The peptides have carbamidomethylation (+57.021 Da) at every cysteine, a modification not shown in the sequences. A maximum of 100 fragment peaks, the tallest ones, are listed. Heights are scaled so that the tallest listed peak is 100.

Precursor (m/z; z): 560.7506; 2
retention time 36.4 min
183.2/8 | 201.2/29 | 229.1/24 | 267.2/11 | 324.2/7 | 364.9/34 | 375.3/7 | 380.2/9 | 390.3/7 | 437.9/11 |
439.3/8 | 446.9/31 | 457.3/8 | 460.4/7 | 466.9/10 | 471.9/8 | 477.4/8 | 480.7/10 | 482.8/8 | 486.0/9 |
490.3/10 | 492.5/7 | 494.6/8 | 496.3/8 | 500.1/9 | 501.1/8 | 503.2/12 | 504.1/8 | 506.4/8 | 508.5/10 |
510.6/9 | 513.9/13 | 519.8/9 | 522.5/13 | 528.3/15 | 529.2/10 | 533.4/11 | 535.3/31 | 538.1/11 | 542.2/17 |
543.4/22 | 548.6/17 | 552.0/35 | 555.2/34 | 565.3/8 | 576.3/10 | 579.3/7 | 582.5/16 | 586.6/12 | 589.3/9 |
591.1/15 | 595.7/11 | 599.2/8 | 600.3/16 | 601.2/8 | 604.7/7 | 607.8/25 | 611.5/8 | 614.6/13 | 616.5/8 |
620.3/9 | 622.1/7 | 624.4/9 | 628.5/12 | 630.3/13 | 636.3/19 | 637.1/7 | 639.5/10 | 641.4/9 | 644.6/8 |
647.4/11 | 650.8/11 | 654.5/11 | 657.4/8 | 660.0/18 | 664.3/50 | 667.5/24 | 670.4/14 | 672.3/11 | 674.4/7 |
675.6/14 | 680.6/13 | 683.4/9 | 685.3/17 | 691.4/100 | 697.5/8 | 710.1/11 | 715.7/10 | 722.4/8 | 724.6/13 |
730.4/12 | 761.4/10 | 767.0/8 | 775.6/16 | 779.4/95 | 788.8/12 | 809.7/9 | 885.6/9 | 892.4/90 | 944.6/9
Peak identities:
375.3	y3 +EAR
535.3	y4 +C
664.3	y5 +E
779.4	y6 +D
390.3	y6^2
892.4	y7 +L
446.9	y7^2
229.1	b2 +EV
457.3	b4 +LD
324.2	b3-H2O
201.2	a2
552.0	precursor-H2O^2
Top hit: EVLDECEAR (confidence 99%)
PTMs: only the fixed ones
Calculated monoisotopic mass: 1119.4866 Da
Matched intensity: 27%
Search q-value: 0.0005
Neutral mass: 1119.487 Da

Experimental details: The sample analysed here came from Pogona vitticeps. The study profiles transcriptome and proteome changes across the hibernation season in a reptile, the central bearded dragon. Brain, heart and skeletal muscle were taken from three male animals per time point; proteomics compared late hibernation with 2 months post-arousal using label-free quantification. Proteins were cut into peptides with trypsin. The measurements were made on Orbitrap Fusion Lumos. The fragment scans are low resolution (about ±0.5 m/z).